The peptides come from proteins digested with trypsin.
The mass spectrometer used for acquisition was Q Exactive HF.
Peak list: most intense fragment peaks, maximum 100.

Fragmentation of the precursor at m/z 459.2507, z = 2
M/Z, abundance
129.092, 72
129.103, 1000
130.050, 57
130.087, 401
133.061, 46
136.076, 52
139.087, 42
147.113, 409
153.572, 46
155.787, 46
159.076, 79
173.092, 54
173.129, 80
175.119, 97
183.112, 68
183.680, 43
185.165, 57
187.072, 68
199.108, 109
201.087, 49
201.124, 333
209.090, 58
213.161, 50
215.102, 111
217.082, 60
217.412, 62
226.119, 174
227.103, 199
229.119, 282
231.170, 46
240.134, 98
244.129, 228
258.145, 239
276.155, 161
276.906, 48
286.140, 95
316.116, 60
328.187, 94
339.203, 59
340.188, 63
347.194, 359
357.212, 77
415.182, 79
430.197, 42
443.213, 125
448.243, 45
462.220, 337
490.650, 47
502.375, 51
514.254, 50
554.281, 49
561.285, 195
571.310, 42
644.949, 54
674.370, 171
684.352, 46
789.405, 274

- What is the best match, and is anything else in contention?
  KDIVDAEK (99%)

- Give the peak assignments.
  y1-H2O 129.103, y1-NH3 130.087, y1 147.113, int. DA-CO 159.076, int. AE-CO 173.092, int. IV-CO 185.165, int. DA 187.072, int. AE 201.087, int. DI-CO 201.124, int. IV 213.161, int. VD 215.102, b2-H2O 226.119, b2-NH3 227.103, int. DI 229.119, b2 244.129, y2-H2O 258.145, y2 276.155, int. VDA 286.140, int. DAE 316.116, int. DIV 328.187, b3-H2O 339.203, b3-NH3 340.188, y3 347.194, b3 357.212, int. VDAE 415.182, int. DIVD 443.213, y4 462.220, b5-NH3 554.281, y5 561.285, b5 571.310, y6 674.370, y7 789.405

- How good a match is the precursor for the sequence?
  theoretical_mz=459.2506; error=+0.3 ppm.

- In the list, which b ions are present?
  b2, b3 and b5.

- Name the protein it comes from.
  chitinase (NFIA_070090, A1D7Z4, Neosartorya fischeri), residues 391 to 398.

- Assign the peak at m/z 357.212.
  At m/z 357.212 the ion is b3, which denotes the first 3 residues (KDI), charge 1+.